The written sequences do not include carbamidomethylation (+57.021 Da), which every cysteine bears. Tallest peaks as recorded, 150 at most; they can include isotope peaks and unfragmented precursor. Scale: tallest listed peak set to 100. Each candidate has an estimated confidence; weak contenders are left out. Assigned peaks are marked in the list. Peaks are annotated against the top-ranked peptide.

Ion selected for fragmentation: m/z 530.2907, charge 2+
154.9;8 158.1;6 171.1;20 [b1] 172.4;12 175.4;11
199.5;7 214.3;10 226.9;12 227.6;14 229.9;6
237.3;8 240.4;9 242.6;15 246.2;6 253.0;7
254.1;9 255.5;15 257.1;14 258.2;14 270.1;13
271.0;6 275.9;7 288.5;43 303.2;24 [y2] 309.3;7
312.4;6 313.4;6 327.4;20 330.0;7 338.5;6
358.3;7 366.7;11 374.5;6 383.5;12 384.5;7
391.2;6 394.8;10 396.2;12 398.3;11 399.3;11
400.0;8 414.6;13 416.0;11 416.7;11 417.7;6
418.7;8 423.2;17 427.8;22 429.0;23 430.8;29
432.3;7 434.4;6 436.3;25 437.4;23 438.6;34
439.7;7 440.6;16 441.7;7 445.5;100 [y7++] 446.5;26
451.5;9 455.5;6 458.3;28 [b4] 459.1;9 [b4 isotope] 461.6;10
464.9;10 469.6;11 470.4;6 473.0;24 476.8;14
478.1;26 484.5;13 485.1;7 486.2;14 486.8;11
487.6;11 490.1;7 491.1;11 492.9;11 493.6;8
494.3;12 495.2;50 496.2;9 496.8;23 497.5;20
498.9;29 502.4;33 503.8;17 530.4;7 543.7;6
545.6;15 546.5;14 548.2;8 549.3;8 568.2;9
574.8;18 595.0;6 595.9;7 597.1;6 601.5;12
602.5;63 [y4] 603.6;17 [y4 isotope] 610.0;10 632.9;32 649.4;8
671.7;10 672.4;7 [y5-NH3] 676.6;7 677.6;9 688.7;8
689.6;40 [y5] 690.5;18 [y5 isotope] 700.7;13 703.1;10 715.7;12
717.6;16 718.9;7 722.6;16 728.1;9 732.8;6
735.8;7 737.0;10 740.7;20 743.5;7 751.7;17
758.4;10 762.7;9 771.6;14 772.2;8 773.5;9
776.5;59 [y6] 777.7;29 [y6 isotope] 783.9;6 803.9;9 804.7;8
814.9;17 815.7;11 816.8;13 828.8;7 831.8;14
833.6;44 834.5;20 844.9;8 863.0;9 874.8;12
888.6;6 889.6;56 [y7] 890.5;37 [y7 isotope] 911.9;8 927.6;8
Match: (+42.01)-KLSSLWNK(+42.01)
Certainty: weak, 60%
Alternatives: K(+42.01)LSSLWNK(+42.01) (very weak, 35%)
These differ only in where the modification sits.
Precursor neutral mass: 1058.567 Da

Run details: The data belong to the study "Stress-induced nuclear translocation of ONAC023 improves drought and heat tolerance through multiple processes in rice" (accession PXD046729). Sampled organism(s): Oryza sativa. Conditions of this sample: strain: Zhonghua 11 (japonica); material: seedlings; extract: anti-FLAG immunoprecipitation, in-gel trypsin digest. Source instrument: LTQ Orbitrap Velos. Fragment tolerance: 0.5 m/z.